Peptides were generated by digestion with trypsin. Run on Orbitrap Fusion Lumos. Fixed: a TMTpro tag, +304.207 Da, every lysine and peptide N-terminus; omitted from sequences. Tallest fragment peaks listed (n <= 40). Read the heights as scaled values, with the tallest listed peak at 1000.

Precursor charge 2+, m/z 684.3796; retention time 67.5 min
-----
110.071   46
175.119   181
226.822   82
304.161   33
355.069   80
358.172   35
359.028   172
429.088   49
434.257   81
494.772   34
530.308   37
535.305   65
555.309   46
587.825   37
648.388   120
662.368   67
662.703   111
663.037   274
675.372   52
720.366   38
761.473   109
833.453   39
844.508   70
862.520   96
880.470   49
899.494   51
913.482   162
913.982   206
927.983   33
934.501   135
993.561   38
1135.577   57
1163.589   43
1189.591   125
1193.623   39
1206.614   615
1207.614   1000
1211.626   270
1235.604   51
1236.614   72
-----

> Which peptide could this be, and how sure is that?
ETLLTMAER - 0.99

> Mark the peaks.
ion	m/z
y1	175.119
y2	304.161
y6	720.366
y7	833.453
y8	934.501
b1	434.257
b2	535.305
b3	648.388
b4	761.473
b5	862.520
b6	993.561
y3-NH3	358.172
b5-H2O	844.508
precursor-H2O++	675.372

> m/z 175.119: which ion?
m/z 175.119, ion y1, the last residue (R), charge 1+.

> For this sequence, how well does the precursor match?
m/z calculated: 684.3798. Resulting error: -0.3 ppm.

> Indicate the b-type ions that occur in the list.
b1, b2, b3, b4, b5 and b6.